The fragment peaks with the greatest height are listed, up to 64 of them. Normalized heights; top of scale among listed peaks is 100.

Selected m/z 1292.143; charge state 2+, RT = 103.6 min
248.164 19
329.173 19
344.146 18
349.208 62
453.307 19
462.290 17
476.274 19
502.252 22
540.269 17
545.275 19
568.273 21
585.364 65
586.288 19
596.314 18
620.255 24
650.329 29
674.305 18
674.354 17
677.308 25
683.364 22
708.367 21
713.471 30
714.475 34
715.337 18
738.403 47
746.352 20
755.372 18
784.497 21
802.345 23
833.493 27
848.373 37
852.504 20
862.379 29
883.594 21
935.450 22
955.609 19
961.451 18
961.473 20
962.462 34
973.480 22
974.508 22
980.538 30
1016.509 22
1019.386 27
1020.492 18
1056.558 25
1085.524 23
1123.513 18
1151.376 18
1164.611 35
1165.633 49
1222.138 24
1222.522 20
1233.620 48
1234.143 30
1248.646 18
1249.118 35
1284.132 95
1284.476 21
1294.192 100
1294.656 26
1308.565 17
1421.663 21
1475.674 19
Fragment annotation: y2 at 248.16 | y3 at 349.21 | y4 at 462.29 | y6 at 738.40 | y10 at 1164.61 | b7 at 862.38 | b8 at 961.45 | y7-H2O at 833.49 | b6-H2O at 715.34
Assignment: EDIDLFEVEDTIGQQLEFLTTK, 90%
Chemical formula: C115H179N25O42
Matched intensity: 16%
Protein match: Interferon-induced protein with tetratricopeptide repeats 5 (IFIT5, Q13325)
Measured neutral mass: 2582.271 Da
Order not fixed by the main ion series: E1-E7, E9-I12, G13-L16, E17-F18, T21-K22

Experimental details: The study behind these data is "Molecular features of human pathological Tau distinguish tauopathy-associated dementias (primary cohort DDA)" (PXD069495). The sample originates from Homo sapiens. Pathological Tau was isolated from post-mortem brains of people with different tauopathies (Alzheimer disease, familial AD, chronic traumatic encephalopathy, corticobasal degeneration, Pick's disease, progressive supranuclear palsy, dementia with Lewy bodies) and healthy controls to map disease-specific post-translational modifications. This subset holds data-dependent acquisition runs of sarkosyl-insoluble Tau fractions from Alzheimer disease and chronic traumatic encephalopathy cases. Recorded for this sample: material: cerebral cortex; clinical group: chronic traumatic encephalopathy; extract: sarkosyl-insoluble fraction. The proteins had been digested by trypsin. Instrument used: timsTOF Pro.